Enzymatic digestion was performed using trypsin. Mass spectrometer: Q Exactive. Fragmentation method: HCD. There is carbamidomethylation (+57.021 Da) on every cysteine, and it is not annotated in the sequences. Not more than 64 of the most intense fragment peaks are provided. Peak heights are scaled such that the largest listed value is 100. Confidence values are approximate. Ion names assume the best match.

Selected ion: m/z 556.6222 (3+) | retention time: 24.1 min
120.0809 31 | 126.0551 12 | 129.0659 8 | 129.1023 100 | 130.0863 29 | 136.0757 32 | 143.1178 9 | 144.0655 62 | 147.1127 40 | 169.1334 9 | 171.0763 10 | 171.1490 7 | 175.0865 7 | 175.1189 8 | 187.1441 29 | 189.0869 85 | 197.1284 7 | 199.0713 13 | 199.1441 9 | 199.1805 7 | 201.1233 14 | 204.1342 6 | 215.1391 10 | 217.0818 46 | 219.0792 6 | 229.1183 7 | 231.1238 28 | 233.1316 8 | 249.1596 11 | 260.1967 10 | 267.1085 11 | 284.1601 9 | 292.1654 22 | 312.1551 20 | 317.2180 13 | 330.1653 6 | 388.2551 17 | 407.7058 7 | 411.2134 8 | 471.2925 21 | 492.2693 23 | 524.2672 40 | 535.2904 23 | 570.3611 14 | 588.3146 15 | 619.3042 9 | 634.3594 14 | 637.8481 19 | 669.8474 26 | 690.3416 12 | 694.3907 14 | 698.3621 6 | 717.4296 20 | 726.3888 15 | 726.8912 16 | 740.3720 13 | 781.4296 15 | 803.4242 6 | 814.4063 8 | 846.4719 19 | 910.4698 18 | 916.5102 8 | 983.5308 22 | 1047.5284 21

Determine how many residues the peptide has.
The peptide is 14 residues long.

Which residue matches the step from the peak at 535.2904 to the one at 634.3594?
Here the gap is 99.0690, a match for valine (V) with its residue mass of 99.0684.

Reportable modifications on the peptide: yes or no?
Affirmative: oxidation on M10.

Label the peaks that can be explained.
y1 147.1127 | y2 260.1967 | y3 317.2180 | y4 388.2551 | y5 535.2904 | y6 634.3594 | y7 781.4296 | y8 910.4698 | y9 1047.5284 | y9(2+) 524.2672 | y10(2+) 588.3146 | y11(2+) 669.8474 | y12(2+) 726.3888 | b2 217.0818 | b3 330.1653 | y1-18 129.1023 | y1-17 130.0863 | y5-64 471.2925 | y6-64 570.3611 | y7-64 717.4296 | y8-64 846.4719 | y9-64 983.5308 | y9-64(2+) 492.2693 | y11-64(2+) 637.8481 | y12-64(2+) 694.3907 | b2-18 199.0713 | b3-18 312.1551 | b6-18 740.3720 | a2 189.0869 | int(AG) 129.0659 | int(TI-28) 187.1441 | int(TI-18) 197.1284 | int(TI) 215.1391 | int(M(ox)A) 219.0792 | int(HE) 267.1085 | int(YK) 292.1654 | imm F 120.0809 | imm Y 136.0757 | y12(2+) M+1 726.8912

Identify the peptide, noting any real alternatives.
DTIYKHEFVM(ox)AGLK, probability 0.99

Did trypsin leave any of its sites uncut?
No cut occurred after K5, so the count is 1.

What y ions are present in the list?
y1, y2, y3, y4, y5, y6, y7, y8, y9, y10, y11 and y12.